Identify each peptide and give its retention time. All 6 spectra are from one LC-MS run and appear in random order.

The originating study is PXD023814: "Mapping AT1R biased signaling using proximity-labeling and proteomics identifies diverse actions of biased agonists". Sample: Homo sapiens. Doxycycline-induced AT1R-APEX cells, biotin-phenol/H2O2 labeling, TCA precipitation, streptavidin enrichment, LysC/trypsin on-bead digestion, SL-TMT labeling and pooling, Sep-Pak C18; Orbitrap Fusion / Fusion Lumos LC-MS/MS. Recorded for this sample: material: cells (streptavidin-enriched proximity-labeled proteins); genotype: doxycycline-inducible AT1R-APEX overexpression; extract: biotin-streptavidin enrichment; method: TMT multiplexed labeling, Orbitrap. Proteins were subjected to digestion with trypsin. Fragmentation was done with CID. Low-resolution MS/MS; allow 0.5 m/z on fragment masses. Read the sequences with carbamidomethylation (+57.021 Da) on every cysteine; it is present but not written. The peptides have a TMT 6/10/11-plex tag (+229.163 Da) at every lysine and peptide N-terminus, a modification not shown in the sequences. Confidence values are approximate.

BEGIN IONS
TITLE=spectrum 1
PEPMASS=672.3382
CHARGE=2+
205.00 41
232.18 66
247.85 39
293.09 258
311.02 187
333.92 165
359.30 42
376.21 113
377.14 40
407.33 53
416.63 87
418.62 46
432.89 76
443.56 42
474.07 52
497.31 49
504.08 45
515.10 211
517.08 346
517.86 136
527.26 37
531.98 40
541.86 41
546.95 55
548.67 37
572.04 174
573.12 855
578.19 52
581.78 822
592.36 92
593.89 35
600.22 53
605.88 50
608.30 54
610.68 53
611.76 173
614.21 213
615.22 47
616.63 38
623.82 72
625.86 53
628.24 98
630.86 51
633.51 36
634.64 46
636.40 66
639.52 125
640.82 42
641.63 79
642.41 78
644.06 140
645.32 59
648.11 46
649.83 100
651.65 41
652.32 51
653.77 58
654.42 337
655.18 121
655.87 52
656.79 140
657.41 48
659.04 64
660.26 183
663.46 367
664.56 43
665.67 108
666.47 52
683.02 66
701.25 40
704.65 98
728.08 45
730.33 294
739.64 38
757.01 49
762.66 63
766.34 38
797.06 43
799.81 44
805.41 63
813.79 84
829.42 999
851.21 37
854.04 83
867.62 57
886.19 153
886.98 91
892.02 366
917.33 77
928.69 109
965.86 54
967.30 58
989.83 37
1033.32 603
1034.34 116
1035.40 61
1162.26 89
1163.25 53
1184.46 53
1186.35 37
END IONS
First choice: VDQSAVGFEY (confident)
Fragment matches: 829.42: b6, 1033.32: b8, 663.46: precursor-H2O++, 730.33: b5, 293.09: y2-H2O, 614.21: y5, 515.10: y4, 311.02: y2, 1034.34: b8 isotope, 615.22: y5 isotope
Recorded at 62.4 min

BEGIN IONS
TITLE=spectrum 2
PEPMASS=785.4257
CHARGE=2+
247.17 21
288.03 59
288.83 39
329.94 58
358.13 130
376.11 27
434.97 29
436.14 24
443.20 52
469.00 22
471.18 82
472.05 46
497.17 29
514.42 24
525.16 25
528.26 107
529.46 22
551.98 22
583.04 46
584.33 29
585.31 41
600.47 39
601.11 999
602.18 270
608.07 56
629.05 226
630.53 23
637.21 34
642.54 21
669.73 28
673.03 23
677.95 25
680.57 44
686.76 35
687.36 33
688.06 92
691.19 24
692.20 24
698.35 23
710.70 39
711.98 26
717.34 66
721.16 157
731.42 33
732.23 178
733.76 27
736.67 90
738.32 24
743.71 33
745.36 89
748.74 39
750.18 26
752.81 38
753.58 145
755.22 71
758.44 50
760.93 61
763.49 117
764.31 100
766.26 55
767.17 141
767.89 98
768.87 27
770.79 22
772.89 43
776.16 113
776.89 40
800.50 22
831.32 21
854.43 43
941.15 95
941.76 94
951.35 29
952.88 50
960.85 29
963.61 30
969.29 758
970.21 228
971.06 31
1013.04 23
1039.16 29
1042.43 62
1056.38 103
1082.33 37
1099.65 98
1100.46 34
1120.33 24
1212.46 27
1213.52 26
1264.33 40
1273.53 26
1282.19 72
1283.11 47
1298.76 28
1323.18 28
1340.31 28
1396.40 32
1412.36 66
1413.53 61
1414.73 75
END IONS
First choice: QLGTPQDSPELR (confident)
Fragment matches: 601.11: y5, 969.29: b7, 602.18: y5 isotope, 970.21: b7 isotope, 629.05: b4, 358.13: b1, 776.16: precursor-H2O++, 528.26: b3, 1056.38: b8, 1099.65: y10, 941.15: y8, 471.18: b2, 1042.43: y9, 288.03: y2, 443.20: a2, 854.43: b6, 1082.33: y10-NH3, 1100.46: y10 isotope, 951.35: b7-H2O, 497.17: y4-NH3, 1212.46: y11, 1213.52: y11 isotope, 529.46: b3 isotope
Recorded at 28.6 min

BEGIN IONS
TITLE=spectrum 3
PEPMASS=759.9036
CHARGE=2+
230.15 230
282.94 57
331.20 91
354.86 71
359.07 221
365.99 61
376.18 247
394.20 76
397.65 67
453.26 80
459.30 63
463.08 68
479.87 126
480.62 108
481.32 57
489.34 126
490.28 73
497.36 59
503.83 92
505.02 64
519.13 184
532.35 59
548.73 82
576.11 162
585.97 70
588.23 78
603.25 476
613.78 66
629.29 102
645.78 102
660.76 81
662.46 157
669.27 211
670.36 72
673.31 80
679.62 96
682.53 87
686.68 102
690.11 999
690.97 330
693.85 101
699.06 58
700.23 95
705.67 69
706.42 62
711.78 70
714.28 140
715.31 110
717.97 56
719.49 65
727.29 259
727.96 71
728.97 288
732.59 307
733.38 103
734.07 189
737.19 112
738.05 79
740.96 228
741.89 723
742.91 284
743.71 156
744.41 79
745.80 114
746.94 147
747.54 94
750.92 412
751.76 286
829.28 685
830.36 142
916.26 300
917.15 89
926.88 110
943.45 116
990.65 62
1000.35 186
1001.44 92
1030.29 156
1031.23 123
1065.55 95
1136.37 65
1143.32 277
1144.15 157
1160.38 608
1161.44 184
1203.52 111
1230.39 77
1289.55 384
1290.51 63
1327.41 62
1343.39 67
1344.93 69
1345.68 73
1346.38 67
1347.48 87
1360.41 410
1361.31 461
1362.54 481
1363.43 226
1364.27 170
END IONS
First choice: ECGNPENLK (confident)
Fragment matches: 690.11: b4, 829.28: y5, 1160.38: y8, 603.25: y3, 750.92: precursor-H2O++, 690.97: b4 isotope, 732.59: y4, 916.26: b6, 1143.32: b8, 376.18: y1, 359.07: b1, 1000.35: y7, 1161.44: y8 isotope, 519.13: b2, 576.11: b3, 1144.15: b8 isotope, 1030.29: b7, 830.36: y5 isotope, 714.28: y4-H2O, 489.34: y2, 1031.23: b7 isotope, 943.45: y6, 1001.44: y7 isotope, 331.20: a1, 917.15: b6 isotope
Recorded at 18.7 min

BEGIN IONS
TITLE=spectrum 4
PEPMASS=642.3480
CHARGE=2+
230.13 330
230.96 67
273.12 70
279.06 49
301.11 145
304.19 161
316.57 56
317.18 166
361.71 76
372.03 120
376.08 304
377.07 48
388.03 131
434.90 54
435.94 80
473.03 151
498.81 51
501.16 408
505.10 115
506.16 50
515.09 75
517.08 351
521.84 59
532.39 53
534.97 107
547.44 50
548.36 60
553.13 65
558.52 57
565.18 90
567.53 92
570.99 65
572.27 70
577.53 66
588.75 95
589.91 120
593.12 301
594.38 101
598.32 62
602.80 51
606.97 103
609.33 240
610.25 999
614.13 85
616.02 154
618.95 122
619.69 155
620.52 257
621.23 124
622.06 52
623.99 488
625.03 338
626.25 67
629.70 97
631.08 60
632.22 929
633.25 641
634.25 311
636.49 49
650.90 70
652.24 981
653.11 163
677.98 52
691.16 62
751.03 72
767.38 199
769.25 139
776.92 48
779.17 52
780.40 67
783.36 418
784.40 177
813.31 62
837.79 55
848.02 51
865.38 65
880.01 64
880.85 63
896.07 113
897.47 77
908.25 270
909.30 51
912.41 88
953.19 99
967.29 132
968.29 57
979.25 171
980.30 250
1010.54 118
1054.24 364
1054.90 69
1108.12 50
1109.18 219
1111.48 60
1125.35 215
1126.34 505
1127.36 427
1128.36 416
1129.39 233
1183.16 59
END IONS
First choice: SAEDFEK (confident)
Fragment matches: 652.24: y3, 632.22: b4, 517.08: b3, 376.08: y1, 908.25: b6, 767.38: y4, 317.18: b1, 653.11: y3 isotope, 967.29: y6, 388.03: b2, 505.10: y2, 896.07: y5, 614.13: b4-H2O, 968.29: y6 isotope, 779.17: b5, 909.30: b6 isotope, 506.16: y2 isotope, 377.07: y1 isotope
Recorded at 21.8 min

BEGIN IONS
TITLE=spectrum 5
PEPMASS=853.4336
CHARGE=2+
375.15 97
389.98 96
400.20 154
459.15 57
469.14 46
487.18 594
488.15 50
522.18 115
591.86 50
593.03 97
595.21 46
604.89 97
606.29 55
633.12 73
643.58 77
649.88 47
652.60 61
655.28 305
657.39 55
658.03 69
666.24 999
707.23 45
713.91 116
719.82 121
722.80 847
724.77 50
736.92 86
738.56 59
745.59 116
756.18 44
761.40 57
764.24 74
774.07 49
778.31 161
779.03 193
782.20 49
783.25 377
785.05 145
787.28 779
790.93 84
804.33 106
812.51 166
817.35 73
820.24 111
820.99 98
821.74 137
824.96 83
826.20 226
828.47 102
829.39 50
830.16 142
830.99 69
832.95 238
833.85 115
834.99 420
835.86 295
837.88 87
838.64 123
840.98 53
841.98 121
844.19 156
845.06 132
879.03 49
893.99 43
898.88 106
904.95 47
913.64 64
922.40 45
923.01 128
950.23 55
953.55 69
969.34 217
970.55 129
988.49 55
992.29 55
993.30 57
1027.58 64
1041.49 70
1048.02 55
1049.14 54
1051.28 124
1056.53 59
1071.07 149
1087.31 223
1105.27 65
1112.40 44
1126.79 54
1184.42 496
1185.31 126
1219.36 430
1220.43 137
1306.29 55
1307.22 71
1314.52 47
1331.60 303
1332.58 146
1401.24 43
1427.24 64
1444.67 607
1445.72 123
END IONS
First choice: GLSPAQADSQFLEN (confident)
Fragment matches: 1444.67: b12, 487.18: b3, 1184.42: b10, 1219.36: y11, 783.25: b6, 655.28: b5, 1331.60: b11, 969.34: b8, 844.19: precursor-H2O++, 400.20: b2, 1332.58: b11 isotope, 1220.43: y11 isotope, 1185.31: b10 isotope, 1051.28: y9, 1445.72: b12 isotope, 522.18: y4, 375.15: y3, 633.12: y5-NH3, 1105.27: y10-NH3, 1056.53: b9, 459.15: a3, 488.15: b3 isotope, 1314.52: b11-NH3, 469.14: b3-H2O
Recorded at 65.0 min

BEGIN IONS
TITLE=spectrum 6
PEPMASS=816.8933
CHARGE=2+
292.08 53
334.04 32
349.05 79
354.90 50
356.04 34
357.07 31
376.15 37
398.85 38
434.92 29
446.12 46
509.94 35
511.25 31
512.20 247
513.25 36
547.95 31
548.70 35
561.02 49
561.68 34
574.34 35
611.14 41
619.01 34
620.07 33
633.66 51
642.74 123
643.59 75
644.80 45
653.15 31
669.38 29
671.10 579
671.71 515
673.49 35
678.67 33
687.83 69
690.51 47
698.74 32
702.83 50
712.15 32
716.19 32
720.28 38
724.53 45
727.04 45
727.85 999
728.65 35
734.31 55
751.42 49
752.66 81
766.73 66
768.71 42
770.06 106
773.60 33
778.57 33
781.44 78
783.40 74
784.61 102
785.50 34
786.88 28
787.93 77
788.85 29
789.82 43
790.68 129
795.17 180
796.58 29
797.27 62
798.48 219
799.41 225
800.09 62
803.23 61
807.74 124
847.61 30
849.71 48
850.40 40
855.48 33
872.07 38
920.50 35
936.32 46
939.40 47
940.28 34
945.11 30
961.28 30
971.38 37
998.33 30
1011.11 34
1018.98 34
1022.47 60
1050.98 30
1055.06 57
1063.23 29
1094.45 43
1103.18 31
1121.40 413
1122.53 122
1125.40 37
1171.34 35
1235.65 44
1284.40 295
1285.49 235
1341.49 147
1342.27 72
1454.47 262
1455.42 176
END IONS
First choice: IQESYGDVYGIC (confident)
Fragment matches: 1121.40: b8, 1284.40: b9, 1454.47: b11, 512.20: y4, 1285.49: b9 isotope, 1455.42: b11 isotope, 1341.49: b10, 807.74: precursor-H2O++, 1122.53: b8 isotope, 349.05: y3, 1022.47: b7, 292.08: y2, 611.14: y5, 850.40: b5, 513.25: y4 isotope, 669.38: b4-H2O
Recorded at 68.8 min